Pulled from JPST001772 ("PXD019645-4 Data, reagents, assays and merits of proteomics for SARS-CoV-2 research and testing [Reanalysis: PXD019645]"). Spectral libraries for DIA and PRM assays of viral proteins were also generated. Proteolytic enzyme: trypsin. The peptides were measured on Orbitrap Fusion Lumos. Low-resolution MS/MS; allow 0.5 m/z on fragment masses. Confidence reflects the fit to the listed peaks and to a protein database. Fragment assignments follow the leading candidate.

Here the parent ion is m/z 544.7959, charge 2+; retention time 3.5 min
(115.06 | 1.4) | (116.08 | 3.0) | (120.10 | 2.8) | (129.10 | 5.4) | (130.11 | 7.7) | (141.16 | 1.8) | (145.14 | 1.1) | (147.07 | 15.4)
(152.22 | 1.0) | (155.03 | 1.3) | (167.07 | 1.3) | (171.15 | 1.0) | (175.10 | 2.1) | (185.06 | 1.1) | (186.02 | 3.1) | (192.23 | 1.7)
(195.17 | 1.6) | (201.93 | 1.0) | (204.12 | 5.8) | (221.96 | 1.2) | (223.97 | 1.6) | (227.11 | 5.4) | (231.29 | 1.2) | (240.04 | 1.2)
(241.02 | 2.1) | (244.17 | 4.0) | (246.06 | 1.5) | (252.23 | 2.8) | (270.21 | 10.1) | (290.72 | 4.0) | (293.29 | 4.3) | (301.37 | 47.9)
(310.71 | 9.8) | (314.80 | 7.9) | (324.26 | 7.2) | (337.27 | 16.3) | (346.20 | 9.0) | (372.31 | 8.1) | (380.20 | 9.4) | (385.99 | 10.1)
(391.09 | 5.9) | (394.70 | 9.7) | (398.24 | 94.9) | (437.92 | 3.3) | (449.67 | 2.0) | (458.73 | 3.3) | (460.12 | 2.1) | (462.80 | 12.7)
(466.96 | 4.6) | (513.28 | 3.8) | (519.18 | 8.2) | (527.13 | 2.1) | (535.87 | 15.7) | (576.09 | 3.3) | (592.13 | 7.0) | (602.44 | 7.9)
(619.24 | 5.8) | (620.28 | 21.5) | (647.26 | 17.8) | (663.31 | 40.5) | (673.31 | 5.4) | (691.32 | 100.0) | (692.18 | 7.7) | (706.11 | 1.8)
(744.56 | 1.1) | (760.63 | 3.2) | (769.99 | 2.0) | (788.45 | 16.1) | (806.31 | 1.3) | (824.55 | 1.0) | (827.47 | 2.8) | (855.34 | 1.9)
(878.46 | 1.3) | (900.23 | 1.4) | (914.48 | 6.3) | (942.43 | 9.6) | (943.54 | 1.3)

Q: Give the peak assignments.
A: y1 at 147.07 | y2 at 204.12 | y4 at 398.24 | b2 at 244.17 | b3 at 391.09 | b4 at 519.18 | b5 at 620.28 | b5^2+ at 310.71 | b6 at 691.32 | b6^2+ at 346.20 | b7 at 788.45 | b7^2+ at 394.70 | b9 at 942.43 | y1-18 at 129.10 | y1-17 at 130.11 | y2-18 at 186.02 | y4-18 at 380.20 | y8-18 at 827.47 | b2-17 at 227.11 | b6-18 at 673.31 | b6-18^2+ at 337.27 | a6 at 663.31 | a9 at 914.48 | p-18^2+ at 535.87 | F immonium at 120.10 | b6 iso1 at 692.18 | b9 iso1 at 943.54

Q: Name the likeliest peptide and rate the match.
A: SRFQTAPPGK
Estimated confidence: 99%
Other candidates: none